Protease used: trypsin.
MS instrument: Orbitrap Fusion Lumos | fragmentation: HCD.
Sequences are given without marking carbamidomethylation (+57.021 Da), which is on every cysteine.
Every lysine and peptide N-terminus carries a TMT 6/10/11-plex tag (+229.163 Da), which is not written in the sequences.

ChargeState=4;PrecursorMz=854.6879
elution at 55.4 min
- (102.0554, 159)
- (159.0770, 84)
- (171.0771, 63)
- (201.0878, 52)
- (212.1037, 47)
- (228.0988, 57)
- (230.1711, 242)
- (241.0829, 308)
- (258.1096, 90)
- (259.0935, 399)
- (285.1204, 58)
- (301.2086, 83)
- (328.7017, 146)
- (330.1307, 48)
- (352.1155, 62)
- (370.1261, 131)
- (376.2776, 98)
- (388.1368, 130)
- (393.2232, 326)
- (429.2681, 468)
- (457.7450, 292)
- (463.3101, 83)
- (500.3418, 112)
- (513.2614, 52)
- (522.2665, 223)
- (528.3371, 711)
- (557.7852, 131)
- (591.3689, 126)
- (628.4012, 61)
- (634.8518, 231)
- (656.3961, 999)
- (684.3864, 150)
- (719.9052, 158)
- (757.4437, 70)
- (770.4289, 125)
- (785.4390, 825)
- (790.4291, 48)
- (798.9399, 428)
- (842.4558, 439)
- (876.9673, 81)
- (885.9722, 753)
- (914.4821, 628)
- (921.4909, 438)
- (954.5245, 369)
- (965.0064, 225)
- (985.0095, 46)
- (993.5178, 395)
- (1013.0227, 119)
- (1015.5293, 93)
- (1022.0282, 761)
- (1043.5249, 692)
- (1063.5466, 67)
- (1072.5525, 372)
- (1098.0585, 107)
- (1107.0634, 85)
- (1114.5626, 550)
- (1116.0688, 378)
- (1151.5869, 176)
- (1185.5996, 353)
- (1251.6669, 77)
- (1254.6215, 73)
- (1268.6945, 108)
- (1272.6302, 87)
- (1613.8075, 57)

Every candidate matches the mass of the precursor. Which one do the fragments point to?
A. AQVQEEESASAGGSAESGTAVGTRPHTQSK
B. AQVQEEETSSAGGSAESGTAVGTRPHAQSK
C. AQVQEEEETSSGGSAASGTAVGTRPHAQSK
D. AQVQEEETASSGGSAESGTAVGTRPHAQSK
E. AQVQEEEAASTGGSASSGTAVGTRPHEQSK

E
b and y ions with a match: 10 for A, 10 for B, 11 for C, 10 for D and 29 for E.

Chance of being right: 0.99
Ions assigned:
376.2776  y(1) +K
463.3101  y(2) +S
591.3689  y(3) +Q
954.5245  y(6) +PHE
1268.6945  y(9) +GTR
634.8518  y(9)(2+)
684.3864  y(10)(2+) +V
719.9052  y(11)(2+) +A
770.4289  y(12)(2+) +T
798.9399  y(13)(2+) +G
842.4558  y(14)(2+) +S
885.9722  y(15)(2+) +S
921.4909  y(16)(2+) +A
965.0064  y(17)(2+) +S
993.5178  y(18)(2+) +G
1022.0282  y(19)(2+) +G
1072.5525  y(20)(2+) +T
1116.0688  y(21)(2+) +S
1151.5869  y(22)(2+) +A
301.2086  b(1) +A
429.2681  b(2) +Q
528.3371  b(3) +V
656.3961  b(4) +Q
785.4390  b(5) +E
914.4821  b(6) +E
1043.5249  b(7) +E
1114.5626  b(8) +A
1185.5996  b(9) +A
1272.6302  b(10) +S
1251.6669  y(9)-17
790.4291  y(13)-17(2+)
876.9673  y(15)-18(2+)
985.0095  y(18)-17(2+)
1013.0227  y(19)-18(2+)
1063.5466  y(20)-18(2+)
1107.0634  y(21)-18(2+)
1254.6215  b(10)-18
500.3418  a(3)
628.4012  a(4)
757.4437  a(5)
1015.5293  a(7)
159.0770  int AS
201.0878  int EA
241.0829  int EE-18
258.1096  int QE
259.0935  int EE
330.1307  int EEA
370.1261  int EEE-18
388.1368  int EEE
102.0554  imm(E)
230.1711  whole tag